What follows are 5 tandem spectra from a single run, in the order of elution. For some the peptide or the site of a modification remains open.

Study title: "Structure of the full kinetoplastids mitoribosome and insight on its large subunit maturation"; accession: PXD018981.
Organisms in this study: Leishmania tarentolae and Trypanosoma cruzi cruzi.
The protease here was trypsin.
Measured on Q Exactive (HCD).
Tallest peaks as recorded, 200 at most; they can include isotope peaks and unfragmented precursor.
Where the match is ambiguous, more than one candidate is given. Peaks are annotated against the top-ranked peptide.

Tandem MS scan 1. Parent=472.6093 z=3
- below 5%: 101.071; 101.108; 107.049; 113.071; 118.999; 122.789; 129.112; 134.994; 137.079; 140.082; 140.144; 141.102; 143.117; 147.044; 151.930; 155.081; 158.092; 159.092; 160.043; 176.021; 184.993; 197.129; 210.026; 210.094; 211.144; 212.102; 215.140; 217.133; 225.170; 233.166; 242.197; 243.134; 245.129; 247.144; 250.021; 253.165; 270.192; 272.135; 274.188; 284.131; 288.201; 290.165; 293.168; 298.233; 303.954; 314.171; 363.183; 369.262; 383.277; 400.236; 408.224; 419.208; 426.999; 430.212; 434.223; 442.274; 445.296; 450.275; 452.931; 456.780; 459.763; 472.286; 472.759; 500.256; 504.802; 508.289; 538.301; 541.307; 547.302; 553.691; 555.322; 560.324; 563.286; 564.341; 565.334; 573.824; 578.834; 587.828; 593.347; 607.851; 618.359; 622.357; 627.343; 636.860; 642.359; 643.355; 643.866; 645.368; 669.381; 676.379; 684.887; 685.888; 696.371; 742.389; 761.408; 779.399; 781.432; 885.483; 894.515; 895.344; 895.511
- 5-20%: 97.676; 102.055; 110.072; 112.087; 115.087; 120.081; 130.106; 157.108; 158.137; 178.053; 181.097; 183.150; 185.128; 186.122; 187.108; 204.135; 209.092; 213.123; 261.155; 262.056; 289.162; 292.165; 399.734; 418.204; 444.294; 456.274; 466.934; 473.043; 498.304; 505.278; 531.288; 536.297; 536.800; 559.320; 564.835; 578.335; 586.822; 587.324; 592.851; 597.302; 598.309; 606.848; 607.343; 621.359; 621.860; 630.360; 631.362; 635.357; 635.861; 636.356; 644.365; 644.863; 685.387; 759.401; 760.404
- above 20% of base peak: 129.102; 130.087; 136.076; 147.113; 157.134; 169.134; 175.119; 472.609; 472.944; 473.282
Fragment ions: 101.11 [immonium K], 102.06 [immonium E], 112.09 [immonium R-17], 120.08 [immonium F], 129.10 [y1-18], 129.11 [a1], 130.09 [y1-17], 130.11 [y1-18 iso1], 147.11 [y1], 186.12 [y2-18], 187.11 [y2-17], 204.14 [y2], 242.20 [a2], 253.17 [b2-17], 261.16 [y3], 270.19 [b2], 369.26 [b3], 399.73 [b7^2+], 400.24 [b7^2+ iso1], 408.22 [y4], 456.27 [b8^2+], 459.76 [y9^2+], 466.93 [p-17^3+], 472.61 [p^3+], 472.94 [p^3+ iso1], 473.28 [p^3+ iso2], 498.30 [b4], 504.80 [b9^2+], 505.28 [y5], 538.30 [b5-17], 555.32 [b5], 573.82 [y11^2+], 578.34 [b10^2+], 578.83 [b10^2+ iso1], 606.85 [b11^2+], 618.36 [y6], 621.36 [y12-18^2+], 621.86 [y12-18^2+ iso1], 622.36 [y12-18^2+ iso2], 630.36 [y12^2+], 635.36 [b12^2+], 635.86 [b12^2+ iso1], 642.36 [b6], 781.43 [b7-17], 894.52 [b8-17], 895.51 [b8-17 iso1]
First choice: RIVEGSRLPFGGK, 99%
Molecular formula: C63H106N20O17
Calculated monoisotopic mass: 1414.8045 Da
Matched intensity: 45%
Bond coverage: 12 of 12
Order taken from the database: none

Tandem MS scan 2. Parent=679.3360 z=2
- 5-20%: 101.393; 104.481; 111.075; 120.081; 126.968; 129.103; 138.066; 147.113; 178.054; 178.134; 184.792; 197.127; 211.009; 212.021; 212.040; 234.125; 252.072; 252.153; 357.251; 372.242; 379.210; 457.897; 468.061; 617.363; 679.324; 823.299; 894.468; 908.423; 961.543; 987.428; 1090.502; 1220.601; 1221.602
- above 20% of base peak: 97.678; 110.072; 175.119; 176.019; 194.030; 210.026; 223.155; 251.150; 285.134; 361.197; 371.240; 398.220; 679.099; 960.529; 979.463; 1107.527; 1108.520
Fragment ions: 110.07 [immonium H], 111.08 [immonium H iso1], 175.12 [y1], 197.13 [int. PV], 223.16 [a2], 251.15 [b2], 252.15 [b2 iso1], 361.20 [b3-18], 371.24 [y3], 372.24 [y3 iso1], 379.21 [b3], 908.42 [y7], 979.46 [y8], 987.43 [b8], 1090.50 [y9-17], 1107.53 [y9], 1220.60 [y10], 1221.60 [y10 iso1]
First choice: HLQAYMQDPVR, 99%
Molecular formula: C59H92N18O17S
Calculated monoisotopic mass: 1356.6609 Da
Matched intensity: 50%
Bond coverage: 6 of 10
Order taken from the database: Y5-D8, P9-V10

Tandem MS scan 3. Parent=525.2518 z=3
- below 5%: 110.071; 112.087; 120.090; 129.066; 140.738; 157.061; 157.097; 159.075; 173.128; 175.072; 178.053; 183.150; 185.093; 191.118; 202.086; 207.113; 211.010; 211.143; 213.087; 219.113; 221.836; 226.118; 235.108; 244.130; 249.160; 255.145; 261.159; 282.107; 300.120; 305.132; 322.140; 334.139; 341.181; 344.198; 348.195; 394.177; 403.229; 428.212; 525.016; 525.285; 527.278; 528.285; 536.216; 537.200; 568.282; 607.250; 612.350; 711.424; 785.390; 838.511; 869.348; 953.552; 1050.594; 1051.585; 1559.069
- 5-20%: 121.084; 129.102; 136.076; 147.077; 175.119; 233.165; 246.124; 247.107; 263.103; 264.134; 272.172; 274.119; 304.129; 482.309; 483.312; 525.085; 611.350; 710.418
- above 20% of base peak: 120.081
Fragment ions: 112.09 [immonium R-17], 120.08 [immonium F], 121.08 [immonium F iso1], 136.08 [immonium Y], 175.12 [y1], 191.12 [int. AF-28], 219.11 [int. AF], 235.11 [int. FD-28], 263.10 [int. FD], 264.13 [a2], 274.12 [b2-18], 334.14 [int. FDA], 344.20 [y5^2+], 403.23 [y3], 428.21 [y10^3+], 536.22 [b4-18], 537.20 [b4-17], 568.28 [y9^2+], 607.25 [b5-18], 785.39 [y6-17], 869.35 [b7-18]
First choice: QYFDAFDQRVER, 90%
Molecular formula: C70H100N20O22
Calculated monoisotopic mass: 1572.7321 Da
Matched intensity: 48%
Bond coverage: 5 of 11
Order taken from the database: Q1-Y2, D4-D7, Q8-R9, V10-E11
Apparently also in the isolation window: SSFLSPDKVEPLPR, charge 3, m/z 524.62; its peaks: 175.07 [b2], 272.17 [y2], 322.14 [b3], 482.31 [y4], 611.35 [y5], 710.42 [y6], 838.51 [y7], 1050.59 [y9]

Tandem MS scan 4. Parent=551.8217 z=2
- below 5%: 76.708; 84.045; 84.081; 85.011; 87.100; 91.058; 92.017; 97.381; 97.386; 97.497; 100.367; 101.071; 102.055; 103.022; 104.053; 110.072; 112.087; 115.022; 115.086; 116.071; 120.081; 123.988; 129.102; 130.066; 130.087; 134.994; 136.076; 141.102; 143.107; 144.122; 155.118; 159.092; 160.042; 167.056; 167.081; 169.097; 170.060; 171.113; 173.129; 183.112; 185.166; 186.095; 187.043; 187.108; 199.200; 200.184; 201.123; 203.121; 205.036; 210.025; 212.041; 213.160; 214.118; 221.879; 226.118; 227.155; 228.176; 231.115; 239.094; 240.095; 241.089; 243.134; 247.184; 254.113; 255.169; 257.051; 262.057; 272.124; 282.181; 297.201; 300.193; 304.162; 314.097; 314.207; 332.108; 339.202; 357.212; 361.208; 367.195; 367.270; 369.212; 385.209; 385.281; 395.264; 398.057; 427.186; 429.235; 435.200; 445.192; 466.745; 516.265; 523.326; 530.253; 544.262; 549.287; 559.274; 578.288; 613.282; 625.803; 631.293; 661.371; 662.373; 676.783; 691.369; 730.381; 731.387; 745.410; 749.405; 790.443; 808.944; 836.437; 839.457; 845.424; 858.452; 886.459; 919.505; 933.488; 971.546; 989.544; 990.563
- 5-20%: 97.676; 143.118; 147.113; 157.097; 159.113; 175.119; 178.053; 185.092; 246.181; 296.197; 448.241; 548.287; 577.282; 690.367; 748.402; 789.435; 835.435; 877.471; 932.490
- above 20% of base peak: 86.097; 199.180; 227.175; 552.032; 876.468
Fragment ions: 84.05 [immonium E-18], 84.08 [immonium K-17], 86.10 [immonium L/I], 87.10 [immonium L/I iso1], 102.06 [immonium E], 129.10 [y1-18], 130.09 [y1-17], 147.11 [y1], 159.11 [int. SV-28], 169.10 [int. SV-18], 173.13 [int. LS-28], 183.11 [int. LS-18], 185.17 [int. VL-28], 187.11 [int. SV], 199.18 [a2], 200.18 [a2 iso1], 201.12 [int. LS], 213.16 [int. VL], 227.18 [b2], 228.18 [b2 iso1], 243.13 [int. LE], 246.18 [y2], 247.18 [y2 iso1], 282.18 [int. LSV-18], 296.20 [b3-18], 297.20 [b3-18 iso1], 300.19 [int. LSV], 314.10 [int. ESD-18], 314.21 [b3], 332.11 [int. ESD], 361.21 [y3], 395.26 [b4-18], 429.24 [int. SVLE], 445.19 [int. LESD], 448.24 [y4], 559.27 [y5-18], 577.28 [y5], 578.29 [y5 iso1], 690.37 [y6], 691.37 [y6 iso1], 789.44 [y7], 790.44 [y7 iso1], 839.46 [b8-18], 858.45 [y8-18], 876.47 [y8], 877.47 [y8 iso1], 971.55 [y9-18], 989.54 [y9]
First choice: LLSVLESDVK, 99%
Molecular formula: C49H87N11O17
Calculated monoisotopic mass: 1101.6281 Da
Matched intensity: 56%
Bond coverage: 9 of 9
Order taken from the database: none
Apparently also in the isolation window: GIPSSIIMER, charge 2, m/z 551.80; its peaks: 171.11 [b2], 175.12 [y1], 304.16 [y2], 435.20 [y3], 548.29 [y4], 661.37 [y5], 748.40 [y6], 835.44 [y7], 932.49 [y8]

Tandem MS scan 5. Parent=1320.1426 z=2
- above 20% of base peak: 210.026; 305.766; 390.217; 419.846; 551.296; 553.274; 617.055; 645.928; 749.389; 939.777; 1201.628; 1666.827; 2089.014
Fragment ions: 390.22 [y3], 551.30 [b6], 553.27 [y4], 749.39 [y6], 1666.83 [y14], 2089.01 [y18]
First choice: GGKPPNPSTHPYLTGEPC[+57.0215]PVYGWK, 60%